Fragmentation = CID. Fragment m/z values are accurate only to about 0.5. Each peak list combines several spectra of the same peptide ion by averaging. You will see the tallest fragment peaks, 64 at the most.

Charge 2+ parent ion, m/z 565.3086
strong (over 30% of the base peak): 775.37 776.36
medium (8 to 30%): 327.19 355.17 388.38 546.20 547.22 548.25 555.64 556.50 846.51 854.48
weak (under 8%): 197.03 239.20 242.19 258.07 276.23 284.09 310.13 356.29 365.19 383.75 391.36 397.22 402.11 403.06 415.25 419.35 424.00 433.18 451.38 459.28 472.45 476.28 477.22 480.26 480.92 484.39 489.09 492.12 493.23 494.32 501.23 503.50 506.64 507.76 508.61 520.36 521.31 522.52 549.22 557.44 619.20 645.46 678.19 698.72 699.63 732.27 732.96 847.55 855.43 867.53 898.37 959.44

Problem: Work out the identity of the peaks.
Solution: y2 276.23, y3 391.36, y6 678.19, y7 775.37, y7 2+ 388.38, y8 846.51, y9 959.44, b3 284.09, b4 355.17, b9 854.48, b6-H2O 521.31, a4 327.19, precursor-H2O 2+ 556.50, b4 isotope 356.29, y7 isotope 776.36, y8 isotope 847.55, b9 isotope 855.43

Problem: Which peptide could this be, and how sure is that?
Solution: LGLAPSSIDEK
Match confidence: very high

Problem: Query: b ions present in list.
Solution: b3, b4 and b9.

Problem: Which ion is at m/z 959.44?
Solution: Identity of m/z 959.44: y9 - the last 9 residues (LAPSSIDEK), charge 1+.

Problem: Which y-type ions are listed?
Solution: y2, y3, y6, y7, y8 and y9.